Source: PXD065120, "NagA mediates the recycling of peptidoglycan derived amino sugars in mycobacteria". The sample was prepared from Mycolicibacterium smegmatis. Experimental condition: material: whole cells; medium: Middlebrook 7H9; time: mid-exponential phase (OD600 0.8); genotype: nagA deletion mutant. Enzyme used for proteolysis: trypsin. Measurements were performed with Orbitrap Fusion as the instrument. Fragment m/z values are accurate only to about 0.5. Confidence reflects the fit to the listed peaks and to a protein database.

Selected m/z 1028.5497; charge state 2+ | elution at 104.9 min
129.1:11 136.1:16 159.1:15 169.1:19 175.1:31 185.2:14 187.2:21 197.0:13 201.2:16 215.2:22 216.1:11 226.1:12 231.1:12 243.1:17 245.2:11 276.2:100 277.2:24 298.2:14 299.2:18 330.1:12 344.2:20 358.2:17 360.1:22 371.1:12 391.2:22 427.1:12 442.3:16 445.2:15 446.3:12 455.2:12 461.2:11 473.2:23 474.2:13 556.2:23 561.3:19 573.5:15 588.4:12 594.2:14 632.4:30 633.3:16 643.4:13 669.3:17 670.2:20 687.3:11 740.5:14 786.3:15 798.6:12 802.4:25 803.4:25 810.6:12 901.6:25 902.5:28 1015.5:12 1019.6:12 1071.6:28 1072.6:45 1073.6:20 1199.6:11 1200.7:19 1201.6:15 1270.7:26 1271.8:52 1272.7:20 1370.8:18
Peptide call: TLDDELVAQGIVGIAGIDTR
Match probability: 99%
Formula: C88H150N24O32 | Monoisotopic mass: 2055.0848 Da | Intensity explained: 40% | Cleavages seen: 14 of 19 | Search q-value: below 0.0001 | From protein: Carbamoyl phosphate synthase small chain (carA, I7G8A7) | Protein positions: 106-125 | Observed mass: 2055.085 Da | Order not shown by the fragments: T1-L2, E5-L6, G10-I11, G13-I14, G16-I17
Annotated peaks:
mz,ion
175.1,y1
276.2,y2
391.2,y3
561.3,y5
632.4,y6
802.4,y8
901.6,y9
1071.6,y11
1199.6,y12
1270.7,y13
215.2,b2
330.1,b3
445.2,b4
687.3,b6
786.3,b7
427.1,b4-H2O
556.2,b5-H2O
669.3,b6-H2O
187.2,a2
1019.6,parent-H2O^2
633.3,y6 isotope